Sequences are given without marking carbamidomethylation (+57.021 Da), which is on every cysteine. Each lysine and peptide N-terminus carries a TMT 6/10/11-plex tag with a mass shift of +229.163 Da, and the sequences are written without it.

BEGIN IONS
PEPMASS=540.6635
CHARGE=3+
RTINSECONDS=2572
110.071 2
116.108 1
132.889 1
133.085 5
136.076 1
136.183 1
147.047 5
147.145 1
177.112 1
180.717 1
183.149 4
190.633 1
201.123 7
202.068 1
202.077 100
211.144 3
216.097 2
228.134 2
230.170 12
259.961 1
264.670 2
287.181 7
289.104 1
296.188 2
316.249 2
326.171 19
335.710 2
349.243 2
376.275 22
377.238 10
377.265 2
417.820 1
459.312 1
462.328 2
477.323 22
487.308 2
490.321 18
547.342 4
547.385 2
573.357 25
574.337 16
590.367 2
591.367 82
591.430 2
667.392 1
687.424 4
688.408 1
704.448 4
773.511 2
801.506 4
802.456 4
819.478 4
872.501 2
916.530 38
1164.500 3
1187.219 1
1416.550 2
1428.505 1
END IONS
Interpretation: FLTPLDINTK, 99%
Formula: C70[13C]8H128N14[15N]2O20 | Calculated mass: 1618.9700 Da | Mass error: -0.8 ppm | Share of listed intensity explained: 65% | Bonds covered: 8 of 9 | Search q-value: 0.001 | Protein match: Small ribosomal subunit protein bS18 (rpsR, A0A1Z3W0Y0) | Precursor neutral mass: 1618.969 Da
Ion assignments: 376.275: y(1), 477.323: y(2), 296.188: y(3)++, 704.448: y(4), 819.478: y(5), 377.238: b(1), 490.321: b(2), 591.367: b(3), 801.506: b(5), 916.530: b(6), 459.312: y(2)-H2O, 574.337: y(3)-NH3, 287.181: y(3)-H2O++, 687.424: y(4)-NH3, 802.456: y(5)-NH3, 573.357: b(3)-H2O, 349.243: a(1), 462.328: a(2), 773.511: a(5), 183.149: int(PL-CO), 211.144: int(PL), 216.097: int(NT), 228.134: int(IN), 326.171: int(PLD), 230.170: cleaved tag

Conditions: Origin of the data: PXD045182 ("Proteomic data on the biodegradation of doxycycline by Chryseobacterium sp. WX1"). The specimen is from Chryseobacterium sp. P567. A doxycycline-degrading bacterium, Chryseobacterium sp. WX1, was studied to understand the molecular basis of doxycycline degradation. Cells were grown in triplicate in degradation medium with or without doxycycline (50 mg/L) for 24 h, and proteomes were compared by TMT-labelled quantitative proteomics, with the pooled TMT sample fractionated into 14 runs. Recorded for this sample: strain: WX1; material: cells; time: 24 h; medium: doxycycline degradation medium. Proteins were proteolysed with trypsin. For these measurements the instrument was Orbitrap Exploris 480 and fragmentation was done by HCD.